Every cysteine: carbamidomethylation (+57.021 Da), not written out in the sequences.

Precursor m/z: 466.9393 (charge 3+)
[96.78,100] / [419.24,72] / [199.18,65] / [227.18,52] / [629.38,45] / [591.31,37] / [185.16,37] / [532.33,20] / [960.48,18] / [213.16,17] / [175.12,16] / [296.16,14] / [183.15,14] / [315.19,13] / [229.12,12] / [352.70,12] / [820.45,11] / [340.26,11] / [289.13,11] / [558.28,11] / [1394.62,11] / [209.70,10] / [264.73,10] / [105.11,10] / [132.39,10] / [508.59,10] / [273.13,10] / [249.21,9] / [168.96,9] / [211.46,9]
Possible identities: {"LIIVEDSPLLMR": "near certain"}
Calculated monoisotopic mass: 1397.7952 Da
Error: +0.6 ppm
Matched intensity: 57%
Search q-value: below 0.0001
Species: Bacillus subtilis
Precursor neutral mass: 1397.796 Da
Order taken from the database: E5-S7, L10-M11
Fragment annotation:
y1: 175.12
int IV-28: 185.16
a2: 199.18
int IV: 213.16
b2: 227.18
int VE: 229.12
y2-17: 289.13
y5(2+): 315.19
b3: 340.26
y3: 419.24
y4: 532.33
y5: 629.38
y8: 960.48

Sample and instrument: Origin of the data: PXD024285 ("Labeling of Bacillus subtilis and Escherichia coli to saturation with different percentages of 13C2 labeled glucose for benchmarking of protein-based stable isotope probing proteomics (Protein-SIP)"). Species listed for the study: Escherichia coli and Bacillus subtilis subsp. subtilis 6051-HGW. Recorded for this sample: strain: ATCC 6051; material: cells; medium: Bacillus minimal medium with glucose; treatment: glucose-2-13C labeling; dose: 0% 13C2 glucose (natural abundance). Digestion of the proteins employed trypsin. Mass spectrometer: Q Exactive Plus. Fragmentation method: HCD.